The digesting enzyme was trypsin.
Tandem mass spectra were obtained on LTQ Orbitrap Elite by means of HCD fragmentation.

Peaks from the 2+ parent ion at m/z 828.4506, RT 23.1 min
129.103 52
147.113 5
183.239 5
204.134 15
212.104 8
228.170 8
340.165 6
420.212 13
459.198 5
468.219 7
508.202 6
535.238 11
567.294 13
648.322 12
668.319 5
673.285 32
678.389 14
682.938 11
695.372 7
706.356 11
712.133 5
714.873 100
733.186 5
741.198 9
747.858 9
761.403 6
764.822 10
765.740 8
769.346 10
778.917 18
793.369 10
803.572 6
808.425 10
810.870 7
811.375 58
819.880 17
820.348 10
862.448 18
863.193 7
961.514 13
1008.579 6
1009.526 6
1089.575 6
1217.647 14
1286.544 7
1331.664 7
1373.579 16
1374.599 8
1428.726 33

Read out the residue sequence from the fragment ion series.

The precursor ion (m/z 828.4506, charge 2+) has a neutral mass of 1654.887 Da.

y-ion ladder, read starting at the C-terminus, from H2O plus a proton (19.018):
y1 147.113: +128.095 = K
y2 204.134: +57.021 = G
y4 420.212: +216.078 = a gap consistent with D + T, or E + S
y5 535.238: +115.026 = D
y6 648.322: +113.084 = L/I
y7 761.403: +113.081 = L/I
y8 862.448: +101.045 = T
y9 961.514: +99.066 = V
y10 1089.575: +128.061 = Q
y11 1217.647: +128.072 = Q
y13 1428.726: +211.079 = a gap consistent with N + P
Going from the last y ion to the whole peptide (MH+): 227.17 = a gap consistent with K + V

b series, reading in from the N-terminus, initial value a proton (1.007):
b2 228.170: +227.163 = a gap consistent with K + V
b 695.372: +467.202 = unidentified residues
b 1008.579: +313.207 = unidentified residues

What the steps support is [gap 227.163][gap 211.079]QQVTLLD[gap 216.078]GK; they leave the rest open. Read L as L or I.

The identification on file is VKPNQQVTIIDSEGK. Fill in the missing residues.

- VK: calculated 227.163, observed 227.163
- PN: calculated 211.096, observed 211.079
- SE: calculated 216.075, observed 216.078
The peptide's calculated mass is 1654.889 Da.

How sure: almost certain, 99%
Assigned peaks: 129.10 -> y1-H2O | 147.11 -> y1 | 204.13 -> y2 | 212.10 -> internal PN | 228.17 -> b2 | 420.21 -> y4 | 468.22 -> internal PNQQ | 535.24 -> y5 | 648.32 -> y6 | 695.37 -> b6 | 706.36 -> y13-NH3^2+ | 714.87 -> y13^2+ | 761.40 -> y7 | 778.92 -> y14^2+ | 862.45 -> y8 | 961.51 -> y9 | 1008.58 -> b9 | 1089.58 -> y10 | 1217.65 -> y11 | 1331.66 -> y12 | 1428.73 -> y13